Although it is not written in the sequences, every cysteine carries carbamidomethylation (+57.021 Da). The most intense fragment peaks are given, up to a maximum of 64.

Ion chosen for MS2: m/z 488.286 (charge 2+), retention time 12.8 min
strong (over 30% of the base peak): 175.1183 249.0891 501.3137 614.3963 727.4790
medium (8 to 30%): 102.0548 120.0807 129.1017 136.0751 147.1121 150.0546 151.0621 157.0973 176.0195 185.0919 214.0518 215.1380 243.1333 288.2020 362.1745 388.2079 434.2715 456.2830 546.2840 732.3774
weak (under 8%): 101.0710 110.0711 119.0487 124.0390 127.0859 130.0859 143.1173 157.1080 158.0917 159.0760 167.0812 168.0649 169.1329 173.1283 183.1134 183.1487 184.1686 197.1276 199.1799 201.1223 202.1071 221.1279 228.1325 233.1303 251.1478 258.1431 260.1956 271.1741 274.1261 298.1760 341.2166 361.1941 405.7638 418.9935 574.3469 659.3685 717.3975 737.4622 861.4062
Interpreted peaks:
ion	m/z
y(1)	175.1183
y(2)	288.2020
y(4)	501.3137
y(5)	614.3963
y(6)	727.4790
b(2)	249.0891
b(3)	362.1745
y(1)-H2O	157.1080
y(1)-NH3	158.0917
y(2)-NH3	271.1741
b(2)-CH4SO	185.0919
b(3)-CH4SO	298.1760
precursor-CH4SO^2+	456.2830
int IN	228.1325
int LIN	341.2166
Proposed peptides:
* TM(ox)LINVLR: very strong
Formula: C42H78N12O12S; Calculated mass: 974.5583 Da; Bond coverage: 5 of 7; Source protein: Uncharacterized protein (DDB_G0267496, Q55GV6); Precursor neutral mass: 974.557 Da; Order taken from the database: T1-M2, N5-V6

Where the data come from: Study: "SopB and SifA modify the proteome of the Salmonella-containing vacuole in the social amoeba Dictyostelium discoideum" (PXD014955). The study's record names Dictyostelium discoideum and Salmonella enterica subsp. enterica serovar Typhimurium str. 14028S. Conditions of this sample: fraction: gel slice 2. The digesting enzyme was trypsin. Acquisition details: instrument Q Exactive, fragmentation HCD.